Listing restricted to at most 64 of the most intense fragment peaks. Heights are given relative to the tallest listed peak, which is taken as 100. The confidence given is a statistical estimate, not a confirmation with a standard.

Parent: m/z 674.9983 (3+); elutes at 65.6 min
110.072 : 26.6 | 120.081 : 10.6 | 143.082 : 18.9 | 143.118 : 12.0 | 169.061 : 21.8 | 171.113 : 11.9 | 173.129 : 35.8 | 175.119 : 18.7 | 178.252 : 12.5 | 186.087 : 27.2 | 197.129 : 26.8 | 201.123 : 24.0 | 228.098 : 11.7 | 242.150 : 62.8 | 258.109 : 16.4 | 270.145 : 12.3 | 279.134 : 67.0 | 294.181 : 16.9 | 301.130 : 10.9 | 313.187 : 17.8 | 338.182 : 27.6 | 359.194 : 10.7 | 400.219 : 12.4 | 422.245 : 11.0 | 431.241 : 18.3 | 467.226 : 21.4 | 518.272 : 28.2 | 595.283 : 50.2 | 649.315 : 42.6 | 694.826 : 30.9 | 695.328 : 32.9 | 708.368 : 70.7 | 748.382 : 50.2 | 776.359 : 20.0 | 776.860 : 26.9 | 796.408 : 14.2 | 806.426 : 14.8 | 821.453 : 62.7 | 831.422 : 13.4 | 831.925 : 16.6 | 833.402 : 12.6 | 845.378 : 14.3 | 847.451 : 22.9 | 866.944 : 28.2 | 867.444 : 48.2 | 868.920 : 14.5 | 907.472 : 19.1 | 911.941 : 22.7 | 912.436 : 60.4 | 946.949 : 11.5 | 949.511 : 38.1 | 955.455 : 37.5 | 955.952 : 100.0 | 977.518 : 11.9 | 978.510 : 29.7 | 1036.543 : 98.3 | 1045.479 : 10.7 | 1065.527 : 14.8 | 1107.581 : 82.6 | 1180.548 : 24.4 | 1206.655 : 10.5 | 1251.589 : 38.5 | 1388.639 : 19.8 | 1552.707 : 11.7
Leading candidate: ISSAIYHADSMVVMSHFK 0.99
PTMs: none | Calculated monoisotopic mass: 2021.9703 Da | Matched intensity: 32% | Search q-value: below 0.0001
Marked peaks: 110.07 = H immonium; 120.08 = F immonium; 173.13 = a2; 201.12 = b2; 270.15 = b3-H2O; 294.18 = y2; 359.19 = b4; 431.24 = y3; 518.27 = y4; 649.32 = y5; 694.83 = y12(2+); 695.33 = y12(2+) iso1; 748.38 = y6; 776.36 = y13(2+); 776.86 = y13(2+) iso1; 847.45 = y7; 911.94 = y16(2+); 946.95 = y17-NH3(2+); 955.46 = y17(2+); 1065.53 = y9; 1180.55 = y10; 1251.59 = y11; 1388.64 = y12

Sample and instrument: Source organism: Moorella thermoacetica ATCC 39073. Recorded for this sample: strain: ATCC 39073. Digestion: trypsin. Mass spectrometer Orbitrap Fusion Lumos, fragmentation HCD.